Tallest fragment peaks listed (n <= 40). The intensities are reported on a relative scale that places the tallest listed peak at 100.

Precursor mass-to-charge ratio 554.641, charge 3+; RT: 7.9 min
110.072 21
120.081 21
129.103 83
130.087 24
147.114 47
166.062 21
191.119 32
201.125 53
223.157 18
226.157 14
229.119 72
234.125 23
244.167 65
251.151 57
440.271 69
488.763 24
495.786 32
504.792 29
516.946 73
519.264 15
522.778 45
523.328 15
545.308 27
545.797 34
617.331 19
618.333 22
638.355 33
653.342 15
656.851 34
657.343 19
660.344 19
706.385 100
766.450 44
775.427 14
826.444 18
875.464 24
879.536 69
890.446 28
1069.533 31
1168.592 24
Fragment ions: 110.072 is H immonium, 129.103 is y(1)-H2O, 130.087 is y(1)-NH3, 147.114 is y(1), 223.157 is a(2), 226.157 is y(2)-H2O, 244.167 is y(2), 251.151 is b(2), 516.946 is y(13)^3, 656.851 is y(11)^2, 660.344 is b(11)^2, 706.385 is y(12)^2
Candidate peptides:
1. LHVSERPEKQDVPK | 90%
Share of listed intensity explained: 39% | Cleavages seen: 6 of 13 | Species: Acididesulfobacillus acetoxydans | Precursor neutral mass: 1660.901 Da
Likely also present: VELKDKTFK/2 at m/z 554.33, with 229.119 is b(2), 523.328 is y(4), 638.355 is y(5), 766.450 is y(6), 879.536 is y(7)

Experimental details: The sample is from Acididesulfobacillus acetoxydans. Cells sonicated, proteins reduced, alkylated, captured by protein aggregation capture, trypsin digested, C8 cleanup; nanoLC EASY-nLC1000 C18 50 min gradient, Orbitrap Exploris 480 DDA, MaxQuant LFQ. Recorded for this sample: strain: DSM 29876; material: cells; medium: anoxic basal medium with glycerol and yeast extract; time: mid-exponential phase; treatment: nitrate as electron acceptor (20 mM nitrate). Protein cleavage by trypsin. Fragment spectra were generated by HCD and measured on Orbitrap Exploris 480.